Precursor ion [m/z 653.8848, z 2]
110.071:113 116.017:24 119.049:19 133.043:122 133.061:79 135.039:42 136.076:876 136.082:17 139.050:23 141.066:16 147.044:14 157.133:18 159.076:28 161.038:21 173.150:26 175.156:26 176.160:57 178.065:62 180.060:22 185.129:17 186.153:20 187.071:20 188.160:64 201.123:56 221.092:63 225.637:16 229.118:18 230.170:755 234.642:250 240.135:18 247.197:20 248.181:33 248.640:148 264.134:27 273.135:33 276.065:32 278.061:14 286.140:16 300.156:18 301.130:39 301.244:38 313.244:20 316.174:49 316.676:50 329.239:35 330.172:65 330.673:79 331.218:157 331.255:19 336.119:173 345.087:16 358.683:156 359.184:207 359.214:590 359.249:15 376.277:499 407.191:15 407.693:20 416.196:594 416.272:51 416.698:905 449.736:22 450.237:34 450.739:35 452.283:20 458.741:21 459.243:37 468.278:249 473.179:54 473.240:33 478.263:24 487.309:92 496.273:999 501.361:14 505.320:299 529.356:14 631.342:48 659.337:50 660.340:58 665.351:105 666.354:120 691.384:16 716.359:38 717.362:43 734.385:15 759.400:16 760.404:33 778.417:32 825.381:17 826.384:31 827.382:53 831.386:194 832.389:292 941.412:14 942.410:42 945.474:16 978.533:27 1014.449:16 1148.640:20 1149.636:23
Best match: [TMT6plex]-VSISGEEK[TMT6plex]
Match confidence: 0.90
Modifications: a TMT 6/10/11-plex tag on the N-terminus and a TMT 6/10/11-plex tag on K8
Calculated monoisotopic mass: 1305.7546 Da
Mass error: +0.4 ppm
Share of listed intensity explained: 19%
Bond coverage: 6 of 7
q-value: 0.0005
Measured neutral mass: 1305.755 Da
Order not fixed by the main ion series: G5-E6
Peak assignments:
m/z 230.17: intact tag
m/z 376.28: y1
m/z 505.32: y2
m/z 487.31: y2-H2O
m/z 416.27: b2
m/z 301.24: a1
m/z 329.24: b1
m/z 760.40: y5-H2O
m/z 778.42: y5
m/z 978.53: y7
m/z 691.38: y4
m/z 359.25: y1-NH3
m/z 501.36: a3
m/z 529.36: b3
Likely also present: [TMT6plex]-EHYGDLADC[Carbamidomethyl]C[Carbamidomethyl]EK[TMT6plex] (3+), giving b2 496.27, b3 659.34, y3 665.35, b4 716.36, y4 825.38, b5 831.39

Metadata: The sample was taken from Sus scrofa domesticus. Sample conditions: material: lung tissue; tmt mix: control and hydrogen sulfide inhalation lung samples; fraction: fraction 4. Proteolytic enzyme: trypsin. Instrument: Orbitrap Fusion Lumos (fragmentation by HCD).